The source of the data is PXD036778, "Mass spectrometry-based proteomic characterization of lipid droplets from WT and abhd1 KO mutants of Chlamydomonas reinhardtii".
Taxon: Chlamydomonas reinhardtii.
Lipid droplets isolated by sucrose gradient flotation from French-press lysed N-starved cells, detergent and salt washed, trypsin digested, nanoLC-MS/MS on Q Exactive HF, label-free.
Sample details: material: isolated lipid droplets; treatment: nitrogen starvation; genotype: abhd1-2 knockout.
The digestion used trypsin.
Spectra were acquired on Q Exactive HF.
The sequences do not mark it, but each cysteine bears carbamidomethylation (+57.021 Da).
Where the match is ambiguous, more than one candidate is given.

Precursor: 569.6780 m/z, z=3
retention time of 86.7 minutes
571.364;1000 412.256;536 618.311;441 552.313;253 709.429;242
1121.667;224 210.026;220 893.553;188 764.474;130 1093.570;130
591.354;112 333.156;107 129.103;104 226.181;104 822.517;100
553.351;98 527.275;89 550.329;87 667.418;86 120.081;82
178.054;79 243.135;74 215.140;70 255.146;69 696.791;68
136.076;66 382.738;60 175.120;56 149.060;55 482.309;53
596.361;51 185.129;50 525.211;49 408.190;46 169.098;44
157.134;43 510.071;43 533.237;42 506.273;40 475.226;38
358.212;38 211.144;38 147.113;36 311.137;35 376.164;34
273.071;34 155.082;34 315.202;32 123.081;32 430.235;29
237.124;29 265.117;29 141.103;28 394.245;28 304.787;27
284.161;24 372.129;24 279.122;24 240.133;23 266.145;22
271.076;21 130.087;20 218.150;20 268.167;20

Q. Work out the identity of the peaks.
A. 147.113 = y1 +K, 218.150 = y2 +A, 315.202 = y3 +P, 412.256 = y4 +P, 667.418 = y7 +AAL, 764.474 = y8 +P, 382.738 = y8++, 1121.667 = y11 +PLF, 185.129 = b2 +IA, 129.103 = y1-H2O, 130.087 = y1-NH3, 394.245 = y4-H2O, 157.134 = a2, 240.133 = internal PAA, 358.212 = internal PLF, 120.081 = imm(F)

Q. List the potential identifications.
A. IAATTKPLFPAALPPAK, probability 0.99

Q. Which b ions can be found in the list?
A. b2.